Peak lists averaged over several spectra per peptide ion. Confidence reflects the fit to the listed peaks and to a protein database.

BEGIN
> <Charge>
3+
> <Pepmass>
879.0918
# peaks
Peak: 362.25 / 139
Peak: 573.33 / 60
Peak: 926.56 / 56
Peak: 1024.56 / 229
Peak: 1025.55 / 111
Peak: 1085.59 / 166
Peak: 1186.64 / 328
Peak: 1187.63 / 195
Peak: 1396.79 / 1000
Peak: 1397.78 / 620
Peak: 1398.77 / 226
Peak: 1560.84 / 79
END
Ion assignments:
- 362.25: b3
- 1085.59: y8
- 1186.64: y9
- 1187.63: y9 iso1
- 1396.79: y11
- 1397.78: y11 iso1
What it could be:
- VYVSTVQANNYPITC[+57.0215]TQWHPEK	60%

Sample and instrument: The sample comes from Zea mays. The method of fragmentation was HCD. Expect fragment mass errors of up to 0.5 m/z.